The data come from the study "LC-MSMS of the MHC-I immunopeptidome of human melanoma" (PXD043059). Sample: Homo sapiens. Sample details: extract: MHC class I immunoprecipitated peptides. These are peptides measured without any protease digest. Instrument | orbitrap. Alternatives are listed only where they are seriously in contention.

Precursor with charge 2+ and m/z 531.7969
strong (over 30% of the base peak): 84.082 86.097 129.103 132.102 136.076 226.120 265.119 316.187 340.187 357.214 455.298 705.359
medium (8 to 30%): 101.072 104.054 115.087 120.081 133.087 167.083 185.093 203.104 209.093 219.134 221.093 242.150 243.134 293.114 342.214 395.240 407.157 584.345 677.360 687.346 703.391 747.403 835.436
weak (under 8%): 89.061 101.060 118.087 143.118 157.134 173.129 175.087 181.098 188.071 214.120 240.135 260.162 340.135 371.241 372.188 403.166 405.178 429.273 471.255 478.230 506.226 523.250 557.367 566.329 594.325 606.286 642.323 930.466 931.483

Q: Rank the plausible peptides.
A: YENVKIPSI
P(correct): 0.99

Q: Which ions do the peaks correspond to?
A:
imm. K-NH3: 84.082
imm. L/I: 86.097
y(1): 132.102
imm. Y: 136.076
y(2): 219.134
a(2): 265.119
b(2): 293.114
y(3): 316.187
internal-NVK: 342.214
b(3): 407.157
y(4): 429.273
internal-NVKI: 455.298
internal-ENVK: 471.255
a(4): 478.230
b(4): 506.226
y(5): 557.367
b(6): 747.403
b(8): 931.483

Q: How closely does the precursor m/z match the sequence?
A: The calculated value is m/z 531.7951, and the resulting error is +3.3 ppm.